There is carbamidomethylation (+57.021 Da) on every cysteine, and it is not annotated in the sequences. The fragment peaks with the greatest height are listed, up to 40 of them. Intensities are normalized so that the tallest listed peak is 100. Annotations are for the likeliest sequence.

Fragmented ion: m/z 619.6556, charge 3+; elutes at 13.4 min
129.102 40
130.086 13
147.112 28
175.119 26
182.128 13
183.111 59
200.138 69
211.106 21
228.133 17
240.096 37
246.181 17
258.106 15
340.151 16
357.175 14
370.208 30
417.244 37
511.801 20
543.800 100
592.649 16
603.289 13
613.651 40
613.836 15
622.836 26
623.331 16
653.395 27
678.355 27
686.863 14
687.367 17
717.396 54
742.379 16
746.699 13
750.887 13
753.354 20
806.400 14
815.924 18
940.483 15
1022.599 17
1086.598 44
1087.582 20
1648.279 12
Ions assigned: y1 at 147.112 | y2 at 246.181 | y6 at 717.396 | y10 at 1086.598 | y10 2+ at 543.800 | y12 2+ at 622.836 | y13 2+ at 686.863 | y14 2+ at 750.887 | b2 at 228.133 | b3 at 357.175 | b15 2+ at 806.400 | y1-H2O at 129.102 | y1-NH3 at 130.086 | y6-CH4SO at 653.395 | y10-CH4SO at 1022.599 | y10-CH4SO 2+ at 511.801 | y12-H2O 2+ at 613.836 | y13-NH3 2+ at 678.355 | y14-NH3 2+ at 742.379 | b2-NH3 at 211.106 | b3-NH3 at 340.151 | b7-H2O at 753.354 | a2 at 200.138 | parent-H2O 3+ at 613.651 | internal EQ-H2O at 240.096 | internal EQ at 258.106 | internal PSGK at 370.208 | y13 2+ iso1 at 687.367
Assignment: QVEQQGTPSGKPQM[Oxidation]VVK
Reliability: 0.99
Modifications: oxidation on M14 | Chemical formula: C78H133N23O27S | Explained intensity: 75% | Source protein: Peptidyl-prolyl cis-trans isomerase E (cyn-13, Q9U2S6) | Neutral mass: 1855.945 Da

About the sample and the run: Sample from Caenorhabditis elegans. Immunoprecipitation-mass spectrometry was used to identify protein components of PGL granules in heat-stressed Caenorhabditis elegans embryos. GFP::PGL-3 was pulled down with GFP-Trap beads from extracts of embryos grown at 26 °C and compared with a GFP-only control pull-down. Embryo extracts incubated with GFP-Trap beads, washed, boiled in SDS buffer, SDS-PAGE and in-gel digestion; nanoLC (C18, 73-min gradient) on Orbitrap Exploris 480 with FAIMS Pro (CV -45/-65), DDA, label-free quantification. Sample details: material: embryos; treatment: heat stress (26 °C); extract: GFP-Trap immunoprecipitation. The digesting enzyme was trypsin. Fragment spectra were generated by HCD and measured on Orbitrap Exploris 480.